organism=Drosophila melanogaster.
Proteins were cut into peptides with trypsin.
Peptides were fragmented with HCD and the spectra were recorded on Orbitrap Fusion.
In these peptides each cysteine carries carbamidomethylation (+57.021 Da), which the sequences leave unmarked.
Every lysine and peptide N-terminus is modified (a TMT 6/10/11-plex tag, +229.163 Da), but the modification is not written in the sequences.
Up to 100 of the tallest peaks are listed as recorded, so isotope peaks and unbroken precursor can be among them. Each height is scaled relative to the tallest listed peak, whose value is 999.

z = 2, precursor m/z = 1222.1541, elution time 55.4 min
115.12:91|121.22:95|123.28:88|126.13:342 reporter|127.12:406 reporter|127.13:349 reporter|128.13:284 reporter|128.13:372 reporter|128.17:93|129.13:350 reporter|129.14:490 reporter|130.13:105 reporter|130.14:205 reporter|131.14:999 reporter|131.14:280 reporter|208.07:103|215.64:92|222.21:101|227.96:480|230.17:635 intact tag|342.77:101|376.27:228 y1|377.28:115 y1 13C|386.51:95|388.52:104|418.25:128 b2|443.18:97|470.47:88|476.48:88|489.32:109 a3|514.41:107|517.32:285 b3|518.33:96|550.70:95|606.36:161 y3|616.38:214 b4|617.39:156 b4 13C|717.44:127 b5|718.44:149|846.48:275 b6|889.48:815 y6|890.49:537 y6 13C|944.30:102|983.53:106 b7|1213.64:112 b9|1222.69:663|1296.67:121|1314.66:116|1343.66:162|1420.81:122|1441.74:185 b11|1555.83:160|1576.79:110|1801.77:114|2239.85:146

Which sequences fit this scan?
* TSVVTEHTEEVIPGETEK	99%

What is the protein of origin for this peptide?
Tropomodulin, isoform N (tmod, A0A0B4K6N4), residues 25 to 42 (shared; other genes: 1).